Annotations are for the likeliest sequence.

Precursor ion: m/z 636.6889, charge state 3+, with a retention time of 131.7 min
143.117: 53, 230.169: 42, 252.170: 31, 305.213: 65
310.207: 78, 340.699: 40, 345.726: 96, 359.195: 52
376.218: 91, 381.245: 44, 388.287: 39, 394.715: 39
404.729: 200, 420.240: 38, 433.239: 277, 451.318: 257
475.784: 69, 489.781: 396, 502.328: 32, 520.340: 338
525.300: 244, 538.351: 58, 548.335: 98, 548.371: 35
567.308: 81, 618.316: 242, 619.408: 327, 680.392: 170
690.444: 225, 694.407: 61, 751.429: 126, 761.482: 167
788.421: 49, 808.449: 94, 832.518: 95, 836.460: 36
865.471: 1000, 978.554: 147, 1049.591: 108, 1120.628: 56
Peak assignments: y1 451.318, y2 618.316, y3++ 359.195, y4 788.421, y4++ 394.715, b1 420.240, b2 567.308, b3 680.392, b4 751.429, b5 808.449, b6 865.471, b7 978.554, b8 1049.591, b9 1120.628, y2-H3PO4 520.340, y3-H3PO4 619.408, y3-H3PO4++ 310.207, y4-H3PO4 690.444, y4-H3PO4++ 345.726, y5-H3PO4 761.482, y5-H3PO4++ 381.245, y6-H3PO4 832.518, intact tag 305.213
Sequence: [TMTpro]-DFLAGGIAAAVS[Phospho]K[TMTpro], probability 99%
Chemical formula: C71[13C]14H141N16[15N]4O26P | Mass error: +1.8 ppm | Matched intensity: 68% | Backbone bonds with an ion: 12 of 12 | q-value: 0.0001 | Neutral mass: 1907.045 Da

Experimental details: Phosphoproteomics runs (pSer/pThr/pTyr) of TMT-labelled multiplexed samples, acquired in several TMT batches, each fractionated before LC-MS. Recorded for this sample: fraction: 1. Digest: trypsin. Ion dissociation was performed by HCD.